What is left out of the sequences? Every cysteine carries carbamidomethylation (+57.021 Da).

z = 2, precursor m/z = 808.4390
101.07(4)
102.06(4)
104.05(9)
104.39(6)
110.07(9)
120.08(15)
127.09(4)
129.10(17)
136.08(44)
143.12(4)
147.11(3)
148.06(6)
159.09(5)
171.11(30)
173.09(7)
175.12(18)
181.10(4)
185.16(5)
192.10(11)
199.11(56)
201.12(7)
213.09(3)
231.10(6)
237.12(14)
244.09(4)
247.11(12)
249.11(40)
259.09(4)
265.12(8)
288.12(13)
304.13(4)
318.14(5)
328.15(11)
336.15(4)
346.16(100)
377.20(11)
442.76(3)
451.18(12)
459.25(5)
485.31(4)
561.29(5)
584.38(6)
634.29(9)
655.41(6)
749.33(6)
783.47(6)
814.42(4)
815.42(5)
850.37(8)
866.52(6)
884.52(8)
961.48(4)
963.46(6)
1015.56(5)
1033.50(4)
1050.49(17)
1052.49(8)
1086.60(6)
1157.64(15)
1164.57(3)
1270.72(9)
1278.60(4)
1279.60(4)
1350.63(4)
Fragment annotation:
148.06	y1
249.11	y2
346.16	y3
459.25	y4
485.31	b5
584.38	b6
655.41	b7
783.47	b8
884.52	b9
442.76	b9^2+
1015.56	b10
1086.60	b11
1157.64	b12
1270.72	b13
231.10	y2-18
328.15	y3-18
866.52	b9-18
304.13	int. TMA
101.07	Imm-Q
102.06	Imm-E
104.05	Imm-M
Proposed sequence: KLTAAVAQTMAALPTE - 99%
Formula: C70H122N18O23S; Theoretical neutral mass: 1614.8651 Da; Error: -1.0 ppm; Explained intensity: 38%; Cleavages seen: 11 of 15; Organism: Bordetella bronchiseptica; Order not shown by the fragments: K1-A5
Another precursor seems to contribute: YTADISLTDAADMAR/2 at m/z 807.38, with y1 175.12, b2 265.12, b3 336.15, y3 377.20, b4 451.18, y6 634.29, y7 749.33, y8 850.37, y9 963.46, y10 1050.49, y12 1278.60

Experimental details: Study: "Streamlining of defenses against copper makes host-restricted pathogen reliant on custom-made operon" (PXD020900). The biological material was derived from Bordetella bronchiseptica. Conditions of this sample: material: cells; medium: Stainer-Scholte medium. Digestion enzyme: trypsin. MS used: Q Exactive.